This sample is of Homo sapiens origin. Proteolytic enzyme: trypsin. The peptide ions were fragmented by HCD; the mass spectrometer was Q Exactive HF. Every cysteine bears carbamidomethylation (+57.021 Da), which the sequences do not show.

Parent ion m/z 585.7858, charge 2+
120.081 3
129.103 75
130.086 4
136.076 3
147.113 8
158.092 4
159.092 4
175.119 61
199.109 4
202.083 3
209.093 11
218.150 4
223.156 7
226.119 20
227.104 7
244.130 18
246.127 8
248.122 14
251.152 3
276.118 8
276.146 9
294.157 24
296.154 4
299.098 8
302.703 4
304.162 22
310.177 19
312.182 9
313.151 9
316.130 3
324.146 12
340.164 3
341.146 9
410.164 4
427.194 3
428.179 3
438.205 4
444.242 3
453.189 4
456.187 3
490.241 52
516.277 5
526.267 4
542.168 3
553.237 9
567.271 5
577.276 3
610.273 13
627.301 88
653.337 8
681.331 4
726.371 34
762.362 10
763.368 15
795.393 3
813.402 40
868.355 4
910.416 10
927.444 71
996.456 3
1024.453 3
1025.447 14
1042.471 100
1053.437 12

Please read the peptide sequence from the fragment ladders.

The neutral mass is 1169.557 Da for the 2+ precursor at m/z 585.7858.

We read the y series from the C-terminus, starting from water plus a proton (19.018):
y1 175.119: +156.101 = R
y2 304.162: +129.043 = E
y3 490.241: +186.079 = W
y4 627.301: +137.060 = H
y5 726.371: +99.070 = V
y6 813.402: +87.031 = S
y7 927.444: +114.042 = N
y8 1042.471: +115.027 = D
Gap between the last y ion and the whole peptide (MH+): 128.09 = K

Beginning at a proton (1.007), read the b ions from the N-terminus:
b2 244.130: +243.123 = perhaps D + K, or R + S (order unknown)
b 681.331: +437.201 = an open gap
b 996.456: +315.125 = perhaps E + W (order unknown)
Last b ion to MH+ minus water: 156.10 = R

Peptide: KDNSVHWER | calculated mass: 1169.558 Da.

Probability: 0.99
Ions assigned: y_1-NH3 (158.092); imm(W) (159.092); y_1 (175.119); internal NS (202.083); b_2-H2O (226.119); b_2-NH3 (227.104); b_2 (244.130); y_2 (304.162); internal WE (316.130); internal HW (324.146); b_3-H2O (340.164); b_3-NH3 (341.146); b_4-H2O (427.194); b_4-NH3 (428.179); internal HWE (453.189); y_3 (490.241); b_5-H2O (526.267); parent-NH3(2+) (577.276); y_4-NH3 (610.273); y_4 (627.301); a_6 (653.337); b_6 (681.331); y_5 (726.371); y_6-H2O (795.393); y_6 (813.402); y_7-NH3 (910.416); y_7 (927.444); b_8 (996.456); y_8-H2O (1024.453); y_8-NH3 (1025.447); y_8 (1042.471)